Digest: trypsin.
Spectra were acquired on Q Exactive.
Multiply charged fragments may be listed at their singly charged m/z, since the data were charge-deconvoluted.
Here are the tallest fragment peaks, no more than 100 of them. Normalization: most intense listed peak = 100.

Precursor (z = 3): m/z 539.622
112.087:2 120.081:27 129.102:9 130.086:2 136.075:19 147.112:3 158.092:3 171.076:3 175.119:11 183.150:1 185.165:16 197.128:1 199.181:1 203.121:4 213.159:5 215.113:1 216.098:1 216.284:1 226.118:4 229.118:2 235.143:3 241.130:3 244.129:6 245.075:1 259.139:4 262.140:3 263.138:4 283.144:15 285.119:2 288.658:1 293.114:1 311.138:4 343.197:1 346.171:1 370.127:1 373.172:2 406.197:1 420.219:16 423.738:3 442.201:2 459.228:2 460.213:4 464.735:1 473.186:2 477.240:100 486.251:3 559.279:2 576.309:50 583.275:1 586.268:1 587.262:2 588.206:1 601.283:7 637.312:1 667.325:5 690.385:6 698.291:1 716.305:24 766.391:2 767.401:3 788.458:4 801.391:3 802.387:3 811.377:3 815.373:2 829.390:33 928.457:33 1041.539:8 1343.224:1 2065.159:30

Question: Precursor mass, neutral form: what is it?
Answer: Neutral mass: 1615.844 Da; formula: (m/z − 1.00728) × 3.

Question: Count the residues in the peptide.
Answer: Length: 15 residues.

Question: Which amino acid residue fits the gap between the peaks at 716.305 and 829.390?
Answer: Difference 113.085, in line with leucine or isoleucine (L/I) (residue mass 113.084).

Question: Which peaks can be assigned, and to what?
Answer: 112.087: imm. R-NH3, 158.092: y1-NH3, 175.119: y1, 185.165: internal IV-CO, 213.159: internal IV, 226.118: b2-H2O, 229.118: internal ID, 244.129: b2, 245.075: internal DE, 259.139: y2-NH3, 288.658: y6++, 346.171: y3-NH3, 373.172: b3, 406.197: b7-H2O++, 420.219: y4, 459.228: y5-H2O, 460.213: y5-NH3, 464.735: b8++, 473.186: internal DEID, 477.240: y5, 486.251: b4, 559.279: y6-NH3, 576.309: y6, 583.275: b5-H2O, 601.283: b5, 698.291: b6-H2O, 716.305: b6, 788.458: y8, 811.377: b7-H2O, 829.390: b7, 928.457: b8, 1041.539: b9

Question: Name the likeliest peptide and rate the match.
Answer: KDEIDDIVLVGGSTR, confident, 99%

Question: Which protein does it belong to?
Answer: Endoplasmic reticulum chaperone BIP (DASC09_044940, A0AAV5QRU0, Saccharomycopsis crataegensis), residues 367 to 381.

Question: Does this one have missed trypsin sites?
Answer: Yes; the enzyme missed 1, after K1.

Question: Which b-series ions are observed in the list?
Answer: b2, b3, b4, b5, b6, b7, b8 and b9.